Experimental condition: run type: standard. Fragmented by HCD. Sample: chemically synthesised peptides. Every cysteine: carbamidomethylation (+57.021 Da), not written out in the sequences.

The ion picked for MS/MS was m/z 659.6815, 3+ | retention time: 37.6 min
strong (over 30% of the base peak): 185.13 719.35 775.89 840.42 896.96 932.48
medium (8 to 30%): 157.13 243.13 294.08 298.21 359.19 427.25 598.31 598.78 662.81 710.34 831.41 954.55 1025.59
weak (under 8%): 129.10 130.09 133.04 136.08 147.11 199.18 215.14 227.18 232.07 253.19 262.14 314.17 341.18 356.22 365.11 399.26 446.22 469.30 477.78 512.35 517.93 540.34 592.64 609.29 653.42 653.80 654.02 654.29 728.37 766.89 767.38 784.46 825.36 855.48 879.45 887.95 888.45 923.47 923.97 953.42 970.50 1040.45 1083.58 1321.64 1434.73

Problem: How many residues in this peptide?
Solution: Residue count: 17.

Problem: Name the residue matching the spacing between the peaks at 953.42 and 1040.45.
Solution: The distance between the peaks is 87.03, which fits the residue mass of serine (S), 87.03.

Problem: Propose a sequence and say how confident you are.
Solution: IAIELLQRSQDTYSPDK (confidence 0.99)

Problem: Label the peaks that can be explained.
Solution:
896.96	y15 2+
840.42	y14 2+
775.89	y13 2+
932.48	y16 2+
719.35	y12 2+
185.13	b2
157.13	a2
662.81	y11 2+
359.19	y3
243.13	int. IE
427.25	b4
710.34	y6
598.78	y10 2+
298.21	b3
831.41	y14-H2O 2+
598.31	y15 3+
446.22	y4
215.14	int. IE-CO
356.22	int. IEL
825.36	y7
888.45	y15-NH3 2+
540.34	b5
314.17	int. AIE
147.11	y1
923.97	y16-NH3 2+
767.38	y13-NH3 2+
654.29	y11-NH3 2+
1040.45	y9
129.10	y1-H2O
923.47	y16-H2O 2+
609.29	y5
469.30	b8 2+
399.26	a4
887.95	y15-H2O 2+
512.35	a5
766.89	y13-H2O 2+
653.42	b6
653.80	y11-H2O 2+
136.08	Y immonium
341.18	y3-H2O
199.18	int. LL-CO
262.14	y2
130.09	y1-NH3
227.18	int. LL
953.42	y8